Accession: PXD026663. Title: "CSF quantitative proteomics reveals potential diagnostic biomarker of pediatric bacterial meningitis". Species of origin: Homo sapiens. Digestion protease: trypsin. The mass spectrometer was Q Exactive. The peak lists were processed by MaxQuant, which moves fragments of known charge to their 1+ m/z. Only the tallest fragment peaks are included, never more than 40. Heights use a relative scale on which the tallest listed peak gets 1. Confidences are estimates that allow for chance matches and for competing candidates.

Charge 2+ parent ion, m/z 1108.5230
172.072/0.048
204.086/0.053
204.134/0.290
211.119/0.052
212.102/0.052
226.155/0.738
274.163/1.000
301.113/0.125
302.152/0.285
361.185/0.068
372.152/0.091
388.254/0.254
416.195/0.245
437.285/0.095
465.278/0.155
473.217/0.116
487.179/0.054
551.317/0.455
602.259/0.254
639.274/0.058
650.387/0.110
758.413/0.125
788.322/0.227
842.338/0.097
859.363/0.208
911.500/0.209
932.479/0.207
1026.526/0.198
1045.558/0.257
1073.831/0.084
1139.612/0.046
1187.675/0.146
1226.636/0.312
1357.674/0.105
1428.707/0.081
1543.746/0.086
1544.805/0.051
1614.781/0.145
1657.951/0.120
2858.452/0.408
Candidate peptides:
1. [Carbamidomethyl]-IMNGEADAMSLDGGFVYIAGK (more likely than not, 70%)
2. something unlisted (less likely, 30%)
Measured neutral mass: 2215.031 Da
What each peak is: 172.072 [NG internal] | 204.134 [y2] | 301.113 [NGE internal] | 302.152 [b2] | 361.185 [GGFV internal] | 372.152 [NGEA internal] | 388.254 [y4] | 416.195 [b3] | 473.217 [b4] | 551.317 [y5] | 602.259 [b5] | 650.387 [y6] | 788.322 [b7] | 842.338 [b8-NH3] | 859.363 [b8] | 911.500 [y9] | 1026.526 [y10] | 1139.612 [y11] | 1226.636 [y12] | 1357.674 [y13] | 1428.707 [y14] | 1543.746 [y15] | 1614.781 [y16]